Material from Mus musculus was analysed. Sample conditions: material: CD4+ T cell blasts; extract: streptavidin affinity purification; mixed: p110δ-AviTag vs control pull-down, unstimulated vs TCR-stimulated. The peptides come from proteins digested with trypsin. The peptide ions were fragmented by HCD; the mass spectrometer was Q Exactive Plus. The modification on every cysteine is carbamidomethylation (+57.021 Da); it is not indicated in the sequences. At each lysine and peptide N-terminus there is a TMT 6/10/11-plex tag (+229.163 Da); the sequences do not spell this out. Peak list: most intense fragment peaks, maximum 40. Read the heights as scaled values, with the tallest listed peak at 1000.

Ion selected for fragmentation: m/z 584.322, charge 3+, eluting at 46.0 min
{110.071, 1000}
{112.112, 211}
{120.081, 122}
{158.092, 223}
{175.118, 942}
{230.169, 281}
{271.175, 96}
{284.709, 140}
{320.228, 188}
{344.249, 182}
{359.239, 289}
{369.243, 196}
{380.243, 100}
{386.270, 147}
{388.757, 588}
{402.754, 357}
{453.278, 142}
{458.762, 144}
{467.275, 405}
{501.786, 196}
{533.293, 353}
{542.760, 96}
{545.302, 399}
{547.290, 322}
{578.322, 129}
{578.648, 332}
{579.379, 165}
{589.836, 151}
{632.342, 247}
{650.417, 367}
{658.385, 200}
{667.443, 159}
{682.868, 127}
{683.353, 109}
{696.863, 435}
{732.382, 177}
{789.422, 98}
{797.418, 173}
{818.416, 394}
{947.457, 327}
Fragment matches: 175.118 y1; 359.239 y3; 545.302 y5; 658.385 y6; 818.416 y7; 947.457 y8; 542.760 y9^2+; 683.353 y12^2+; 386.270 b1; 667.443 b4; 402.754 b5^2+; 467.275 b6^2+; 547.290 b7^2+; 632.342 b9^2+; 696.863 b10^2+; 732.382 b11^2+; 158.092 y1-NH3; 271.175 y2-NH3; 579.379 b3-NH3; 650.417 b4-NH3; 458.762 b6-NH3^2+; 578.322 precursor-H2O^3+; 578.648 precursor-NH3^3+; 110.071 imm. H; 230.169 intact tag
Leading candidate: RPLAHECLGEALR
Estimated confidence: secure, 99%
Monoisotopic mass: 1749.9511 Da
Explained intensity: 72%
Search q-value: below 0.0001
Source protein: Rho GTPase-activating protein 45 (Arhgap45, Q3TBD2)
Stretches of unproven order: P2-A4